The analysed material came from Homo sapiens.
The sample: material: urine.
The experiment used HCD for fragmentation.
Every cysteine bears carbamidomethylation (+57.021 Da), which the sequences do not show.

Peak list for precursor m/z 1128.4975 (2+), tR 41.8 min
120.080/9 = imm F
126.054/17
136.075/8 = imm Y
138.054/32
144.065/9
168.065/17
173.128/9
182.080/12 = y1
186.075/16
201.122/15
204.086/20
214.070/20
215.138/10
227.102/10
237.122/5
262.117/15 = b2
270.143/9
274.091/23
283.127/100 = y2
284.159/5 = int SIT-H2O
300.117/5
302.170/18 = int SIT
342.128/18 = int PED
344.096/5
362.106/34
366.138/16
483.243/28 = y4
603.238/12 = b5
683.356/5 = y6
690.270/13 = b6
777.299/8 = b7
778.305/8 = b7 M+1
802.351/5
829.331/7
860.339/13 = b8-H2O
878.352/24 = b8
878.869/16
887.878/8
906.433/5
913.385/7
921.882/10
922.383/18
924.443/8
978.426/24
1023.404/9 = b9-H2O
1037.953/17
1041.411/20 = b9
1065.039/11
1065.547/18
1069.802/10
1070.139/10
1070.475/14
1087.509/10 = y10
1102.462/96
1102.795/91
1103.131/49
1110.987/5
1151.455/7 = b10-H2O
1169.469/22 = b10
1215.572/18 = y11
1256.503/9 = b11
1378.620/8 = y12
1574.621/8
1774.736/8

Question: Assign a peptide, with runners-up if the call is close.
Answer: FNPEDSSTYQSTSETVSITY (prob. 99%)

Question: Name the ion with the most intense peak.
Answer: m/z: 283.127 | Ion: y2 | Description: the last 2 residues (TY), charge 1+

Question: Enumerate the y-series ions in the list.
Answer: y1, y2, y4, y6, y10, y11 and y12.